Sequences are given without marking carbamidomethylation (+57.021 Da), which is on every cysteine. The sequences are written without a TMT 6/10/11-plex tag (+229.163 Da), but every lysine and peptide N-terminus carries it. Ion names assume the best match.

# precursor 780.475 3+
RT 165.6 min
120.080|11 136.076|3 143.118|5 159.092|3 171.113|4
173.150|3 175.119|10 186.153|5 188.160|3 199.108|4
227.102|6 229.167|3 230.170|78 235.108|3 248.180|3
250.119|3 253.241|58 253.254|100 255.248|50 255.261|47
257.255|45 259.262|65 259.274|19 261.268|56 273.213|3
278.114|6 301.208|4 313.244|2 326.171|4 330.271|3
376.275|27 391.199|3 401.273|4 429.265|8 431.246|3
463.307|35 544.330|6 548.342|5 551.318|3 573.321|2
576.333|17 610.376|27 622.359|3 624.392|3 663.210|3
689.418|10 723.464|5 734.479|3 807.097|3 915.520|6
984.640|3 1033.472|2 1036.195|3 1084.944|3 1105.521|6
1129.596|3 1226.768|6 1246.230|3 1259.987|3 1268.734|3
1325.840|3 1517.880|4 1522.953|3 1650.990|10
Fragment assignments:
y1: 175.119
y6: 984.640
y8: 1226.768
y9: 1325.840
y12: 1650.990
b1: 301.208
b3: 429.265
b4: 576.333
b5: 689.418
b7: 915.520
y7-18^2: 548.342
a1: 273.213
a3: 401.273
imm(F): 120.080
whole tag: 230.170
Putative peptide: AGAFIPEVVLEKPELIR (strong)
Modifications: only the fixed ones | Formula: C104[13C]8H185N23[15N]2O28 | Calculated monoisotopic mass: 2338.4030 Da | Explained intensity: 21% | Backbone bonds with an ion: 9 of 16 | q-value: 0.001 | Order taken from the database: G2-A3, P6-E7, L10-E11, K12-I16

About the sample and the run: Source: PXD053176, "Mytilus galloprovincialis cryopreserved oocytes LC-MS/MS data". The sample was obtained from Mytilus galloprovincialis. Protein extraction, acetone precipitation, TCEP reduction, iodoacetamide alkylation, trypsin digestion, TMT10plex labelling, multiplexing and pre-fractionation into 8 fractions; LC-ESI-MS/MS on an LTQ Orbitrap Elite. Recorded for this sample: material: oocytes; multiplexed conditions: seawater control, DMSO 1.5 M, ethylene glycol 1.5 M, each cryoprotectant with flash freezing or monitored slow freezing; fraction: 7. Protease: trypsin. Run on LTQ Orbitrap Elite.